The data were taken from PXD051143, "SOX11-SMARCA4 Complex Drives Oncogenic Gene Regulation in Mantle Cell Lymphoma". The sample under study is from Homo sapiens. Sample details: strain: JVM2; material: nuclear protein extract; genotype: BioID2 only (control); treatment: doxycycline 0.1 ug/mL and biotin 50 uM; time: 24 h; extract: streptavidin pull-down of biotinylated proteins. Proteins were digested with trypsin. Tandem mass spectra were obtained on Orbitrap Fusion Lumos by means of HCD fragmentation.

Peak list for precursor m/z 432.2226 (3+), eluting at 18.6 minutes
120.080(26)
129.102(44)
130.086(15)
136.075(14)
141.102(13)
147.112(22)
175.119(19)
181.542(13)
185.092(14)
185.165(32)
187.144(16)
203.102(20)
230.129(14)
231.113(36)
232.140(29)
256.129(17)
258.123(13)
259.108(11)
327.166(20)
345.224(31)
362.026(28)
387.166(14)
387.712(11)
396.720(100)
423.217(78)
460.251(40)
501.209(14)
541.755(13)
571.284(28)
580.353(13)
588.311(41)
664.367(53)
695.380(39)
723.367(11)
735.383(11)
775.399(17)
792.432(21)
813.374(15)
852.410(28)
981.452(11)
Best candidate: VITEEEK[Carboxymethyl]NFK
Est. probability: 70%
Precursor neutral mass: 1293.646 Da
Peak labels:
ion	m/z
F immonium	120.08
y1-H2O	129.10
y1-NH3	130.09
y1	147.11
a2	185.17
y8++	541.76
y5	723.37
y6	852.41
y7	981.45